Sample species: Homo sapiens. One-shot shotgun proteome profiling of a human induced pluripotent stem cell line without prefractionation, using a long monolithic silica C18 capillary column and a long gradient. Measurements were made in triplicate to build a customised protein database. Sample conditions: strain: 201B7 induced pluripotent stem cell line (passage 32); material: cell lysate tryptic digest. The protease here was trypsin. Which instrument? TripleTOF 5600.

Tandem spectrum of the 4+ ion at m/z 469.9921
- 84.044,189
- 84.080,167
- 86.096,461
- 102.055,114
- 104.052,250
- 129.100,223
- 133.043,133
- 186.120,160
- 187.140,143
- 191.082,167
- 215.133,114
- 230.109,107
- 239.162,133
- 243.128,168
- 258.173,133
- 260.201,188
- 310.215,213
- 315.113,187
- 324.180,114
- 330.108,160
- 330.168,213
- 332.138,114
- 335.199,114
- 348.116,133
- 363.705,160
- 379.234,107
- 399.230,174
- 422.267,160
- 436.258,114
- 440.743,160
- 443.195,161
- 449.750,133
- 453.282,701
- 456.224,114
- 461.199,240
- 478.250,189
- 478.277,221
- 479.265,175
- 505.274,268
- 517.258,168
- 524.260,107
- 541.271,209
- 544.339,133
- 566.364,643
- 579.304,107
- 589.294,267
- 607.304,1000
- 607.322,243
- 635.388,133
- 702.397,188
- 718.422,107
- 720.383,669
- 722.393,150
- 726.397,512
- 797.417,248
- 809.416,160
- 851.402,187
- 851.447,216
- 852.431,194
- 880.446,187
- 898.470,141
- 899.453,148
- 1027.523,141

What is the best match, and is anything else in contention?
1) AGKPVIC[+57.0215]ATQMLESMIK [very high, 99%]

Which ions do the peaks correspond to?
y2 260.201 | y4 478.277 | y5 607.304 | y6 720.383 | y7 851.447 | b5 453.282 | b6 566.364 | b7 726.397 | b7^2 363.705 | b9 898.470 | b9^2 449.750 | b11^2 579.304 | y5-H2O 589.294 | y6-H2O 702.397 | b5-NH3 436.258 | b9-H2O^2 440.743 | internal PVI 310.215 | internal LES 330.168 | imm(E-H2O) 84.044 | imm(K-NH3) 84.080 | imm(L/I) 86.096 | imm(E) 102.055 | imm(M) 104.052 | imm(C(cam)) 133.043

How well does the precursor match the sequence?
-12.1 ppm, based on a calculated m/z of 469.9978.

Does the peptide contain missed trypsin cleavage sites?
No missed sites.

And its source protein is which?
Pyruvate kinase PKM (PKM, P14618), residues 320 to 336.

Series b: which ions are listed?
b5, b6, b7, b9 and b11.